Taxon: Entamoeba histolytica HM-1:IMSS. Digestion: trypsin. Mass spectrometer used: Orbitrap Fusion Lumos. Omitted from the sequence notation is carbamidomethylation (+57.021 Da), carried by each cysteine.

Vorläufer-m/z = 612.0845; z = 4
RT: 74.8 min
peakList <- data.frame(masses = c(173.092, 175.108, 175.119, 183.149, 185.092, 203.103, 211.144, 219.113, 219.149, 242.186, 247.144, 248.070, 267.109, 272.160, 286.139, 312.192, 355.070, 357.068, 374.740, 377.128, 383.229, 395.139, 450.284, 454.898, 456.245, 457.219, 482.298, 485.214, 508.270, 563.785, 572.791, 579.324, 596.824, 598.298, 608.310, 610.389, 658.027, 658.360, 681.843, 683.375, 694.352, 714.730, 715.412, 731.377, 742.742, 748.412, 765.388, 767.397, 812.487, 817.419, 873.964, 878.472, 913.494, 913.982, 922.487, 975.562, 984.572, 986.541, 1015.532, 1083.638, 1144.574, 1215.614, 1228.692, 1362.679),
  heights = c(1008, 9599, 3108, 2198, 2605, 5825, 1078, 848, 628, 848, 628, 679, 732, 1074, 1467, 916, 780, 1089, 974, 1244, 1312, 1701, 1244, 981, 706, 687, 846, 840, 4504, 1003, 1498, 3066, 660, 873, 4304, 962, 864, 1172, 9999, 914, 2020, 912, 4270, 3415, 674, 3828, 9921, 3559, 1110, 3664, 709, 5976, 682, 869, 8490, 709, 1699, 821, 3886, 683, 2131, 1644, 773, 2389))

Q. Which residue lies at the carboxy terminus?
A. The residue is arginine (R).

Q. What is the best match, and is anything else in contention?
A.
1) TTTGLKPITAVFAEHIADEFKR	confident

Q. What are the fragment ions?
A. 681.84 [y11++], 765.39 [y6+], 175.11 [a2+], 922.49 [y16++], 878.47 [y7+], 203.10 [b2+], 508.27 [y8++], 608.31 [y10++], 1015.53 [y8+], 748.41 [y20+++], 817.42 [y14++], 731.38 [y12++], 175.12 [y1+], 579.32 [y4+], 185.09 [b2-H2O+], 1362.68 [y11+], 183.15 [internal PI-CO], 1144.57 [y9+], 694.35 [y5+], 984.57 [b10+], 1215.61 [y10+], 572.79 [y9++], 286.14 [b3-H2O+], 383.23 [internal PITA], 450.28 [y3+], 658.36 [y17+++ M+1], 812.49 [b8+], 211.14 [internal PI], 272.16 [internal TGL], 173.09 [internal TA], 563.79 [y9-H2O++], 454.90 [y11+++], 312.19 [internal PIT], 714.73 [y19+++], 913.98 [y16-NH3++], 658.03 [y17+++], 219.11 [internal FA], 242.19 [internal LK], 482.30 [internal PITAV], 485.21 [internal FAEH], 986.54 [y17++], 267.11 [internal EH], 873.96 [y15++], 456.25 [b5-H2O+], 1083.64 [b11+], 219.15 [internal VF-CO], 247.14 [internal VF]

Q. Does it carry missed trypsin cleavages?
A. Yes: after K21 (1 in all).